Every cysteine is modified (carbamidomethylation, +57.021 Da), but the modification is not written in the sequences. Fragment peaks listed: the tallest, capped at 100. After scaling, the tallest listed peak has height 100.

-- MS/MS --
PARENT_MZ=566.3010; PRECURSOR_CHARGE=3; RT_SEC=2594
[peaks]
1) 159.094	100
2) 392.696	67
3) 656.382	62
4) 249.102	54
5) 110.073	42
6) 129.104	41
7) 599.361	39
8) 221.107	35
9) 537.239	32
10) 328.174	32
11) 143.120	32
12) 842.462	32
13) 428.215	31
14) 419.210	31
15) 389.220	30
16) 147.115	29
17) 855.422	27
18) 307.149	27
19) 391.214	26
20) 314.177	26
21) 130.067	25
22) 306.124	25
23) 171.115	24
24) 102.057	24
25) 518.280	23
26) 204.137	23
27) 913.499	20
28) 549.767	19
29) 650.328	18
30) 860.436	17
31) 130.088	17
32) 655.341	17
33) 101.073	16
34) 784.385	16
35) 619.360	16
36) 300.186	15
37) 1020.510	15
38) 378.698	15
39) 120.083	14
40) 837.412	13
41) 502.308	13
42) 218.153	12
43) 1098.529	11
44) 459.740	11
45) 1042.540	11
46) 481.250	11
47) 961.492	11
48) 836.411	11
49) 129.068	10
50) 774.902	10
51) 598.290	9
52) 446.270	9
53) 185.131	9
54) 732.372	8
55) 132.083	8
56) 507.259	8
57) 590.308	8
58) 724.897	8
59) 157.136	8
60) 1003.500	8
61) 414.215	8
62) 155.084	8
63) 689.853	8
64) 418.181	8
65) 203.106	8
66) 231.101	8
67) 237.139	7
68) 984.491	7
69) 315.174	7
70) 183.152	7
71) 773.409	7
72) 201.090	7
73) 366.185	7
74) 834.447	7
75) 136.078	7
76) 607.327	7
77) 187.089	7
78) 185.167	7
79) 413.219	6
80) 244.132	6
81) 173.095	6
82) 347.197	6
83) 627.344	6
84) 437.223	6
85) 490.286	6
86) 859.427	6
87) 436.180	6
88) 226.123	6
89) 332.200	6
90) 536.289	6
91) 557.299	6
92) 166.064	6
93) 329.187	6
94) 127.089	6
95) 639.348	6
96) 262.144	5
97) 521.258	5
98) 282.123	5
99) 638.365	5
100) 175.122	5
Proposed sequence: [Gln->pyro-Glu]-QHGIVHEAWGPLGQGK
Estimated confidence: 99%
Calculated mass: 1695.8481 Da; Error: +19.4 ppm; Intensity explained: 68%; Bonds covered: 14 of 15; Protein match: Aldo/keto reductase (CKN69_08495, A0A7Z8CY08); Residues: 180-195; Organism: Carnobacterium divergens; Observed mass: 1695.881 Da; Order taken from the database: Q1-H2
Labelled peaks:
101.073	Q immonium
102.057	E immonium
110.073	H immonium
127.089	internal-GP-CO
129.104	y1-H2O+
130.088	y1-NH3+
143.120	internal-GI-CO
147.115	y1+
155.084	internal-GP
159.094	W immonium
171.115	internal-GI
173.095	internal-EA-CO
201.090	internal-EA
204.137	y2+
221.107	a2+
237.139	internal-VH
249.102	b2+
300.186	y6++
306.124	b3+
315.174	y3-NH3+
328.174	b6++
332.200	y3+
366.185	internal-VHE
389.220	y4+
391.214	a4+
392.696	b7++
413.219	y8-NH3++
419.210	b4+
428.215	b8++
437.223	internal-VHEA
490.286	a5+
502.308	y5+
518.280	b5+
521.258	b9++
549.767	b10++
590.308	y11++
598.290	b11++
599.361	y6+
627.344	a6+
655.341	b6+
656.382	y7+
724.897	y14++
784.385	b7+
837.412	b8-H2O+
842.462	y8+
855.422	b8+
913.499	y9+
1042.540	y10+
1098.529	b10+

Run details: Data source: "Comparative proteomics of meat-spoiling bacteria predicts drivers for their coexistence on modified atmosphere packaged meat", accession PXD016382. Conditions of this sample: material: bacterial cells; medium: meat simulation medium; time: exponential growth phase. Digest: trypsin. MS instrument: Q Exactive HF-X | fragmentation: HCD.